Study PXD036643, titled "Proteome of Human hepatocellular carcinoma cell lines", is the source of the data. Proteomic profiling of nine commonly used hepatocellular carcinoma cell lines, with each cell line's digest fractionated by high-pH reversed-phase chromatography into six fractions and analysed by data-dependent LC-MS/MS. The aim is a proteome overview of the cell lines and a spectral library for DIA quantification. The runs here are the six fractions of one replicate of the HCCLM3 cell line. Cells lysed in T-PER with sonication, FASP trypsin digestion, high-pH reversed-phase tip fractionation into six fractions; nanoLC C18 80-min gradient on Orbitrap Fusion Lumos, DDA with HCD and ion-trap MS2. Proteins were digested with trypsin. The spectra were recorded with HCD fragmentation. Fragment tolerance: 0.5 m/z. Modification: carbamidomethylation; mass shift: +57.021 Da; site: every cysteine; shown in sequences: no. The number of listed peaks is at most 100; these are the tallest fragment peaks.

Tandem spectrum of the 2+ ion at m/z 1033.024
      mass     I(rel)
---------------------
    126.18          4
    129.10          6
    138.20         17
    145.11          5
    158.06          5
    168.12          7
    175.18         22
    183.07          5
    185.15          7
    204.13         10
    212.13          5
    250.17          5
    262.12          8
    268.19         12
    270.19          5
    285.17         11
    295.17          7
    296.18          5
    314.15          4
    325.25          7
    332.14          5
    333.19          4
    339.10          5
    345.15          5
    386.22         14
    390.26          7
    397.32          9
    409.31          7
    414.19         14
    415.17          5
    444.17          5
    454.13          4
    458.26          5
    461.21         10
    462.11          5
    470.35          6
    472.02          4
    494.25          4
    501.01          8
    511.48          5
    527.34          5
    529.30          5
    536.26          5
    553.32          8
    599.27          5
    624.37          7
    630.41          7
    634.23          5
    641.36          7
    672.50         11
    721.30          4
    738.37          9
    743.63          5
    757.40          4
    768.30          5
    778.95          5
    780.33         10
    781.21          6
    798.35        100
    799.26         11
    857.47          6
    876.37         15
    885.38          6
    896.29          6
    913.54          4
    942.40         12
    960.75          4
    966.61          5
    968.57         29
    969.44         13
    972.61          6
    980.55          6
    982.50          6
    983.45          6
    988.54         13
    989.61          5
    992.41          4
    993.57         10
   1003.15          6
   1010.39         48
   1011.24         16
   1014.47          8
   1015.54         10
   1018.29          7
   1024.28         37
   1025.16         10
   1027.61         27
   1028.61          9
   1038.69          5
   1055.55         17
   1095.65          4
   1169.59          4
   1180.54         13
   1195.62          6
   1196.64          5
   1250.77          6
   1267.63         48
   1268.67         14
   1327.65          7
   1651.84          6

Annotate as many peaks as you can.
175.18 [y_1]; 262.12 [y_2]; 553.32 [y_5]; 798.35 [y_8]; 1010.39 [y_10]; 1180.54 [y_12]; 1327.65 [y_13]; 1651.84 [y_16]; 285.17 [b_2]; 414.19 [b_3]; 624.37 [b_5]; 738.37 [b_6]; 885.38 [b_7]; 942.40 [b_8]; 1055.55 [b_9]; 1267.63 [b_11]; 158.06 [y_1-NH3]; 332.14 [y_3-NH3]; 536.26 [y_5-NH3]; 780.33 [y_8-H2O]; 896.29 [y_9-NH3]; 992.41 [y_10-H2O]; 268.19 [b_2-NH3]; 397.32 [b_3-NH3]; 494.25 [b_4-NH3]; 386.22 [a_3]; 857.47 [a_7]; 1027.61 [a_9]; 1024.28 [precursor-H2O^2+]; 415.17 [b_3 13C]; 799.26 [y_8 13C]; 1011.24 [y_10 13C]; 1268.67 [b_11 13C]

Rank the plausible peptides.
KREPLNFGIPDGSTGFSSR
Match confidence: 0.99

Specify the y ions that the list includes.
y1, y2, y5, y8, y10, y12, y13 and y16.

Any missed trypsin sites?
Number missed: 2, directly after K1 and R2.

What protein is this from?
Receptor-binding cancer antigen expressed on SiSo cells (EBAG9, O00559), residues 112 to 130.